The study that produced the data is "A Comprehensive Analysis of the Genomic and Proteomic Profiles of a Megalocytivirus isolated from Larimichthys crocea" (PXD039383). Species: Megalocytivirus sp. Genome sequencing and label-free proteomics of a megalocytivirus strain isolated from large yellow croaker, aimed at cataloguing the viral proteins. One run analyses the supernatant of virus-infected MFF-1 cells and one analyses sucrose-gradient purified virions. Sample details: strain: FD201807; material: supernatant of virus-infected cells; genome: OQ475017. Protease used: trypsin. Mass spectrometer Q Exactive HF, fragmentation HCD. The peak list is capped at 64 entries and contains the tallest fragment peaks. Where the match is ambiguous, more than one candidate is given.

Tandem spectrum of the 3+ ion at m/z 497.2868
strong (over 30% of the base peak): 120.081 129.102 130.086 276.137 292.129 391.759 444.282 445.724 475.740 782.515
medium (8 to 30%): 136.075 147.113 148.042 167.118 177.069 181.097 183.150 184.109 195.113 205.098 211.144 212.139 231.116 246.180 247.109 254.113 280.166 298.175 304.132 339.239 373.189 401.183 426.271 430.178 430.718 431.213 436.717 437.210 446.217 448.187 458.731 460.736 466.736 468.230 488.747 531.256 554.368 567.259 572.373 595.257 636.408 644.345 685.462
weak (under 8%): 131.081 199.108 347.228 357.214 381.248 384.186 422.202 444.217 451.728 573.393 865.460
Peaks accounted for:
m/z 147.113: y1 +K
m/z 246.180: y2 +V
m/z 347.228: y3 +T
m/z 444.282: y4 +P
m/z 572.373: y5 +K
m/z 685.462: y6 +L
m/z 782.515: y7 +P
m/z 391.759: y7 2+
m/z 304.132: b2 +(cam)-M(ox)V
m/z 448.187: b4 +SG
m/z 595.257: b5 +F
m/z 129.102: y1-H2O
m/z 130.086: y1-NH3
m/z 426.271: y4-H2O
m/z 554.368: y5-H2O
m/z 384.186: b4-CH4SO
m/z 430.178: b4-H2O
m/z 531.256: b5-CH4SO
m/z 644.345: b6-CH4SO
m/z 177.069: a1
m/z 276.137: a2
m/z 567.259: a5
m/z 181.097: PT-H2O internal
m/z 183.150: IP-CO internal
m/z 199.108: PT internal
m/z 205.098: GF internal
m/z 211.144: IP internal
m/z 280.166: PTV-H2O internal
m/z 292.129: SGF internal
m/z 298.175: PTV internal
m/z 339.239: PLK internal
m/z 636.408: PLKPTV internal
m/z 120.081: Imm-F
Putative peptide: (cam)-M(ox)VSGFIPLKPTVK
Confidence: likely
Neutral mass: 1488.839 Da